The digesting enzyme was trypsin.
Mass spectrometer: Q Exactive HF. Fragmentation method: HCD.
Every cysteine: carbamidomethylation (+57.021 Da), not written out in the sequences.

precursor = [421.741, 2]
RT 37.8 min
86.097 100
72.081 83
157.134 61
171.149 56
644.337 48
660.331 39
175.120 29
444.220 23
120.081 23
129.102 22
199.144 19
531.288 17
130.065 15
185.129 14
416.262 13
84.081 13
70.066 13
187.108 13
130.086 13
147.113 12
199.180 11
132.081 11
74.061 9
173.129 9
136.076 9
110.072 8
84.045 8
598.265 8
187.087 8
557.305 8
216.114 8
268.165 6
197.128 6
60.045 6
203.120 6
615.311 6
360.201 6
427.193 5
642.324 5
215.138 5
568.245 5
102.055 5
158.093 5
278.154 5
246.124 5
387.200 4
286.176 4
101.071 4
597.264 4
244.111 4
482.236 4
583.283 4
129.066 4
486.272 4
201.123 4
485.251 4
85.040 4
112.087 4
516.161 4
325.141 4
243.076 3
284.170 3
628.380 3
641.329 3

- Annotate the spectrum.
  60.045	Imm-S
70.066	Imm-P
72.081	Imm-V
86.097	Imm-L/I
112.087	Imm-R-NH3
158.093	y_1-NH3
171.149	a_2
173.129	int. SI-CO
175.120	y_1
187.108	int. VS
199.144	b_2
201.123	int. SI
268.165	b_3-H2O
286.176	b_3
387.200	y_3
427.193	y_4-NH3
444.220	y_4
557.305	y_5
644.337	y_6

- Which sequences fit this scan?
  VVSIGPDR
Probability: 99%

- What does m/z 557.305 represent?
  At m/z 557.305: y_5, corresponding to the last 5 residues (IGPDR), charge 1+.

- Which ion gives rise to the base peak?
  m/z 86.097, ion Imm-L/I, the immonium ion of leucine or isoleucine.